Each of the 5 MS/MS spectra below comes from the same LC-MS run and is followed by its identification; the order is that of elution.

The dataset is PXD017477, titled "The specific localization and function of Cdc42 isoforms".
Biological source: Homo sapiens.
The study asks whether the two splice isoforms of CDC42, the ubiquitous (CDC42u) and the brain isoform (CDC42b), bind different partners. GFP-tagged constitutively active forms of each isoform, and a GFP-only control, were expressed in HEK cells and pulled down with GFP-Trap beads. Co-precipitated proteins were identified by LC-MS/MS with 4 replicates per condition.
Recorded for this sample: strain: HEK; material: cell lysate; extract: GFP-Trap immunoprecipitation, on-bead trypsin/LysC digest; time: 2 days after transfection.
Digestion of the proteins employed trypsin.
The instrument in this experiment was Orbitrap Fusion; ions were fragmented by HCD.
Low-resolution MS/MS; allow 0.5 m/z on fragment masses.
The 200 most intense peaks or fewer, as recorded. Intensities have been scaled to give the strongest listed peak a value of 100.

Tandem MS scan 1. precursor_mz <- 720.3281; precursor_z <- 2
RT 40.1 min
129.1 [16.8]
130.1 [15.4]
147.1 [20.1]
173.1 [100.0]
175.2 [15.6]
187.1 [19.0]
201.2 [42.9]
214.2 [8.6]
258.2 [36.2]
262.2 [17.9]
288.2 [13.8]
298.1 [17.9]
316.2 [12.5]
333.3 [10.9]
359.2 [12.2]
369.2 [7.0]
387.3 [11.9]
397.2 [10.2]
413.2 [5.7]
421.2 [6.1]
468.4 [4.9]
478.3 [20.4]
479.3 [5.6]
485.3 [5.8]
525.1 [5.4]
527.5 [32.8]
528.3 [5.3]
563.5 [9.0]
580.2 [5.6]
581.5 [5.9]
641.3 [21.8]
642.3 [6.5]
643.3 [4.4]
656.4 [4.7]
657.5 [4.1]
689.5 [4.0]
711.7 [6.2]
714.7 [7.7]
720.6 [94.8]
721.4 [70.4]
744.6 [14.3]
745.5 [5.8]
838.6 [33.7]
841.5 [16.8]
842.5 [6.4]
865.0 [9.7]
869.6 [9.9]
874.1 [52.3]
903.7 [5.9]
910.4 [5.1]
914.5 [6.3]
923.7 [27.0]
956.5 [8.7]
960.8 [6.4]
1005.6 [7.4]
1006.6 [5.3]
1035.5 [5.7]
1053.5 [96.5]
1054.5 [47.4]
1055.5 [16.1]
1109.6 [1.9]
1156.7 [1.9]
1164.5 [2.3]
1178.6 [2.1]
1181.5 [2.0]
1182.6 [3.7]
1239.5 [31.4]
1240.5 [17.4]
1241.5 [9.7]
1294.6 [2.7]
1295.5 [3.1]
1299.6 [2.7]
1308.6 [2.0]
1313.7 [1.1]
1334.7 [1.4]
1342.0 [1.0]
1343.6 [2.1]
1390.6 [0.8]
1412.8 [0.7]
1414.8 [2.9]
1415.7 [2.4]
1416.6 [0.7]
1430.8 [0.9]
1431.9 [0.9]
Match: SIGEPDSLYGCGGGK (confidence 90%)
Precursor neutral mass: 1438.642 Da
Matched peaks: 129.1 y1-H2O | 147.1 y1 | 173.1 a2 | 187.1 y2-NH3 | 201.2 b2 | 258.2 b3 | 359.2 a4 | 369.2 b4-H2O | 387.3 b4 | 421.2 y5 | 478.3 y6 | 479.3 y6 13C | 527.5 y11++ | 641.3 y7 | 642.3 y7 13C | 841.5 y9 | 842.5 y9 13C | 956.5 y10 | 1035.5 y11-H2O | 1053.5 y11 | 1054.5 y11 13C | 1164.5 y12-H2O | 1182.6 y12 | 1239.5 y13 | 1240.5 y13 13C | 1334.7 y14-H2O

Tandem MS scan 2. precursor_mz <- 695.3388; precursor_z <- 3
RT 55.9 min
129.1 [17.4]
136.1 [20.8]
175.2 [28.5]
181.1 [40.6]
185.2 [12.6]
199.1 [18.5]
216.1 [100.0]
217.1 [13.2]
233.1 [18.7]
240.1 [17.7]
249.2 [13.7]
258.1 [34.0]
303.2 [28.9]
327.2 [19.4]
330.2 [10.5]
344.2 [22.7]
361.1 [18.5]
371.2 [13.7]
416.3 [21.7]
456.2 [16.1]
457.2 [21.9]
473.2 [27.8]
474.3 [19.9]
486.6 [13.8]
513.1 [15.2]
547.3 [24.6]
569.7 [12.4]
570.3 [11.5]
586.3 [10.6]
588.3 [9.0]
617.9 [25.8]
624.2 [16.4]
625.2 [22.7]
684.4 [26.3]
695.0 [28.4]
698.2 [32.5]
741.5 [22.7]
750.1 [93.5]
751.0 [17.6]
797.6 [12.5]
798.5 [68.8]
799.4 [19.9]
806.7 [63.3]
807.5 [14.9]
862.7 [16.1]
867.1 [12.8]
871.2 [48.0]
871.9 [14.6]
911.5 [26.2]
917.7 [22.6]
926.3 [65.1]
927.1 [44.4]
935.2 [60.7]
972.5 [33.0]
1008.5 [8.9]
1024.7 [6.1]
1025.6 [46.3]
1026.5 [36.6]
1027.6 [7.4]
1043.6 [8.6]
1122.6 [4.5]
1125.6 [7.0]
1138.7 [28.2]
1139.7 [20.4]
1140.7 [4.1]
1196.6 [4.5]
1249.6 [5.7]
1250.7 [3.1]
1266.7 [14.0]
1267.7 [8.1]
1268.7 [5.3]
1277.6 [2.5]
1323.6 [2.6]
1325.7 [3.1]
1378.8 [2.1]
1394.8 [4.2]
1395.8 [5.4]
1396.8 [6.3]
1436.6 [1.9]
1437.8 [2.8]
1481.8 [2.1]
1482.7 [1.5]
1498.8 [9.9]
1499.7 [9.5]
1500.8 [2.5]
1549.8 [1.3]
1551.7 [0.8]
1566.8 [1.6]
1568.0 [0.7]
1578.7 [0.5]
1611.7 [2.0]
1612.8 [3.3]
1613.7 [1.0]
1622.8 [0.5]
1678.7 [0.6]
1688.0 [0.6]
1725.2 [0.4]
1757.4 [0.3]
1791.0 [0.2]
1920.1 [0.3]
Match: SQQEICEQLNINHMIQR (confidence 90%)
Precursor neutral mass: 2082.995 Da
Matched peaks: 175.2 y1 | 199.1 b2-NH3 | 216.1 b2 | 303.2 y2 | 327.2 b3-NH3 | 344.2 b3 | 416.3 y3 | 456.2 b4-NH3 or y7++ | 473.2 b4 | 547.3 y4 | 569.7 y9++ | 586.3 b5 | 684.4 y5 | 698.2 y11++ | 750.1 y12++ | 797.6 y13-H2O++ | 798.5 y6 | 799.4 y6 13C | 806.7 y13++ | 871.2 y14++ | 911.5 y7 | 935.2 y15++ | 1025.6 y8 | 1026.5 y8 13C | 1138.7 y9 | 1139.7 y9 13C | 1249.6 y10-NH3 | 1250.7 y10-NH3 13C | 1266.7 y10 | 1267.7 y10 13C | 1378.8 y11-NH3 | 1395.8 y11 | 1481.8 y12-NH3 | 1482.7 y12-NH3 13C | 1498.8 y12 | 1499.7 y12 13C

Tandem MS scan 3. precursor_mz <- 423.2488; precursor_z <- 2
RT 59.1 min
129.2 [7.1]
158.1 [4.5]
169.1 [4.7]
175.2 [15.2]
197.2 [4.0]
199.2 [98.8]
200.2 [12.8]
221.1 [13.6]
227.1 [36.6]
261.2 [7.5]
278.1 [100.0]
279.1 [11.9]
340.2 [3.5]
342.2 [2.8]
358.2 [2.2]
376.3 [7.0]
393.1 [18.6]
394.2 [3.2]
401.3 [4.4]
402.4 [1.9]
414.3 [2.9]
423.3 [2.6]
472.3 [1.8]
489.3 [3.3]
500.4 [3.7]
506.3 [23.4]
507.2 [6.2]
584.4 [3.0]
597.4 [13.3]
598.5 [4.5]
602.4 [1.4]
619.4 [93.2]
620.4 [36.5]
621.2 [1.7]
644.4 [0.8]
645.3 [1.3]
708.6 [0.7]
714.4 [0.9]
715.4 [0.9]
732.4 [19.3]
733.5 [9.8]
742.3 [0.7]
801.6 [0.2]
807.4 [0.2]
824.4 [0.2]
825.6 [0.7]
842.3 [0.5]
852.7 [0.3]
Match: LLLLDCR (confidence 90%)
Precursor neutral mass: 844.483 Da
Matched peaks: 158.1 y1-NH3 | 175.2 y1 | 199.2 a2 | 227.1 b2 | 261.2 y2-NH3 | 278.1 y2 | 340.2 b3 | 376.3 y3-NH3 | 393.1 y3 | 394.2 y3 13C | 414.3 precursor-H2O++ | 489.3 y4-NH3 | 506.3 y4 | 507.2 y4 13C | 619.4 y5 | 620.4 y5 13C | 732.4 y6 | 733.5 y6 13C

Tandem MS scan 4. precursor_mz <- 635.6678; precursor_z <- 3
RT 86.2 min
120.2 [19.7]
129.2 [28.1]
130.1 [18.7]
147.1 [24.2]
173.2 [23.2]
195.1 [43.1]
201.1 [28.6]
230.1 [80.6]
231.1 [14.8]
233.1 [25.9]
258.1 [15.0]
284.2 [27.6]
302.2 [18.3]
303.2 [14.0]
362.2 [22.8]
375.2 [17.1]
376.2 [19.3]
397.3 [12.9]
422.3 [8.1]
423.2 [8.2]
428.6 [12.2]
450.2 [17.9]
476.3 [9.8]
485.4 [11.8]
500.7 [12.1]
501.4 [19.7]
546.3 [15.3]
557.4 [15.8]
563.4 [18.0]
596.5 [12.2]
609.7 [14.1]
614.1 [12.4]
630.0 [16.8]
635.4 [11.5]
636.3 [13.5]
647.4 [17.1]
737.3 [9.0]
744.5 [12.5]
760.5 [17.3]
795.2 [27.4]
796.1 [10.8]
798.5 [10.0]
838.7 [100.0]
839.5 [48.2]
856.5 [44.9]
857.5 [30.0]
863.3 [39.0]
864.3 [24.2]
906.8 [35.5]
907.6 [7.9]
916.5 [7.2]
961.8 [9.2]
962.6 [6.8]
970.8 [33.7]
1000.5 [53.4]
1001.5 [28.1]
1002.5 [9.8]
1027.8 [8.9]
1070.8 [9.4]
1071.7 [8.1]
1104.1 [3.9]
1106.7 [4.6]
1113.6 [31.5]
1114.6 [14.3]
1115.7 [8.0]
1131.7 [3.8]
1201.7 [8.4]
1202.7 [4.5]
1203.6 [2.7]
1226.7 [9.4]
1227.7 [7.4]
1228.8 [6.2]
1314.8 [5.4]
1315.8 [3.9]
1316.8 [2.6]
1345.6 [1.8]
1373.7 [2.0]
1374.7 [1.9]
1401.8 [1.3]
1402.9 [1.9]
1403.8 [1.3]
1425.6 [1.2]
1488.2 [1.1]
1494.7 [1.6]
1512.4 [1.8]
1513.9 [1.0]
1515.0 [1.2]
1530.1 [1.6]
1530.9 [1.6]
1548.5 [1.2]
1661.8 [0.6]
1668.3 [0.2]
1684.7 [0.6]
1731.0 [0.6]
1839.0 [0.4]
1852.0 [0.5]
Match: TQSTNFLIHCLTALSQK (confidence 90%)
Precursor neutral mass: 1903.982 Da
Matched peaks: 120.2 immonium F | 129.2 y1-H2O or y2-H2O++ | 147.1 y1 | 230.1 b2 | 258.1 y2-NH3 | 362.2 y3 | 423.2 y8-H2O++ | 500.7 y9++ | 546.3 y5 | 557.4 y10++ | 614.1 y11++ | 647.4 y6 | 744.5 y13++ | 760.5 y7 | 795.2 y14++ | 838.7 y15++ | 863.3 y8 | 864.3 y8 13C | 1000.5 y9 | 1001.5 y9 13C | 1113.6 y10 | 1114.6 y10 13C | 1226.7 y11 | 1227.7 y11 13C | 1373.7 y12 | 1374.7 y12 13C

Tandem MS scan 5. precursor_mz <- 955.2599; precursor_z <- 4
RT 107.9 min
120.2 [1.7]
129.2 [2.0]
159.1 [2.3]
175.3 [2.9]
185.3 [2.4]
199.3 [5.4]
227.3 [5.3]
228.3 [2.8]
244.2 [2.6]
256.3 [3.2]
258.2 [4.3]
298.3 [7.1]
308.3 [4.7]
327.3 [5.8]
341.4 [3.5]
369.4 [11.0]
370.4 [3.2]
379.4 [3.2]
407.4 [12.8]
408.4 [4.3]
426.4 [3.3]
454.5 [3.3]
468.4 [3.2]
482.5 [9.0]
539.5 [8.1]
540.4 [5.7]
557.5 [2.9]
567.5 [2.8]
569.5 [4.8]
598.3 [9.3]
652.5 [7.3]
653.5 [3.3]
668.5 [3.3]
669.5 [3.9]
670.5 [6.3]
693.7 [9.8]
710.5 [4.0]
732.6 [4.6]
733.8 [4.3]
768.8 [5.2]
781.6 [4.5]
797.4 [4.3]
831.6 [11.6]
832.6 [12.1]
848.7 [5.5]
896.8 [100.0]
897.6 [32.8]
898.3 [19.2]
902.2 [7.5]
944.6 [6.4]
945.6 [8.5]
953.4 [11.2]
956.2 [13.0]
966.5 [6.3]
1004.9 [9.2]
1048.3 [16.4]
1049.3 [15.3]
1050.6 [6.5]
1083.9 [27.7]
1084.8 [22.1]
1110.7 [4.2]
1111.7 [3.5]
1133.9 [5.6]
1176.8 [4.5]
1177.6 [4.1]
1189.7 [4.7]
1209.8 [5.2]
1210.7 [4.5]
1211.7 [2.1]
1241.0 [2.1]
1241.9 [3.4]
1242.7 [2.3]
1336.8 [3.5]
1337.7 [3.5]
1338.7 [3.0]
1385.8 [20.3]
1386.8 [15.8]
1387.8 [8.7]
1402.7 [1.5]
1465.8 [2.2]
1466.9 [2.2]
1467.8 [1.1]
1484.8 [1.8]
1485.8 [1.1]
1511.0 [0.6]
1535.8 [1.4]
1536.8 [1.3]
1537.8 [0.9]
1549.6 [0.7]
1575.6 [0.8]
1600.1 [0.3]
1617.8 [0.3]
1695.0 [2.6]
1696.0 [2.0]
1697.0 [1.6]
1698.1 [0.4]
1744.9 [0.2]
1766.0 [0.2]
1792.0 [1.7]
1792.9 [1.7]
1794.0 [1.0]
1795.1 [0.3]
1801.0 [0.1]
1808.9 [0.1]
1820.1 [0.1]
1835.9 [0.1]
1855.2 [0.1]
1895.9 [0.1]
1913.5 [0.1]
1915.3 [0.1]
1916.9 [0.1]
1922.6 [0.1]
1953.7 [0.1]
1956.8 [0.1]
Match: LIAALSTPSQQVQESVASCLPPLVPAIKEDAGGMIQR (confidence 90%)
Precursor neutral mass: 3817.010 Da
Matched peaks: 175.3 y1 | 199.3 a2 | 227.3 b2 | 298.3 b3 | 341.4 a4 | 369.4 b4 | 370.4 b4 13C | 454.5 a5 | 482.5 b5 | 569.5 b6 | 652.5 b7-H2O | 653.5 b7-H2O 13C | 670.5 b7 | 693.7 y13++ | 732.6 y7 | 896.8 y17++ | 1004.9 y19++ | 1048.3 y20++ | 1083.9 y21++ | 1110.7 b11 | 1111.7 b11 13C | 1176.8 y23++ | 1209.8 b12 | 1210.7 b12 13C | 1337.7 b13 | 1338.7 b13 13C | 1385.8 y13 | 1386.8 y13 13C | 1695.0 y16 | 1696.0 y16 13C